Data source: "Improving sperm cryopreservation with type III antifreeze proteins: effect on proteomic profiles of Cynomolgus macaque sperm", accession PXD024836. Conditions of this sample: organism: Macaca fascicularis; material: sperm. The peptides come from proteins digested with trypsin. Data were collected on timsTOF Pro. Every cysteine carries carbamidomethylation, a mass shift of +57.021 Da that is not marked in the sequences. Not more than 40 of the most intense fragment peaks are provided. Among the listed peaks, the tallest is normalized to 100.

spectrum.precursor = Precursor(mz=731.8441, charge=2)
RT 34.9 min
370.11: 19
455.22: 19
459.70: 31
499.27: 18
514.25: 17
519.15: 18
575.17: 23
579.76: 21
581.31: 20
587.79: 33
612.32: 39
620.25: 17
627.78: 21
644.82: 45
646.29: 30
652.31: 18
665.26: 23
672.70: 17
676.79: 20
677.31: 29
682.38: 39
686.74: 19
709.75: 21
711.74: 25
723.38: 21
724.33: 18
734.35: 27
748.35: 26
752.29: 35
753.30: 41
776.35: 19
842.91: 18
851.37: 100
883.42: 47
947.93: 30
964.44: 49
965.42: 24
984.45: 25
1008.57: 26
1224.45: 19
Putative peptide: SSNPIIVSCGWDK
Chance of being right: 99%
PTMs: only the fixed ones
Calculated monoisotopic mass: 1461.6922 Da
Matched intensity: 29%
Backbone bonds with an ion: 6 of 12
Termini: one end was not made by the enzyme
Residues the ladder does not order: P4-I5, C9-K13
Annotated peaks:
  587.79 y10 2+
  612.32 b6
  644.82 y11 2+
  665.26 y5
  752.29 y6
  851.37 y7
  964.44 y8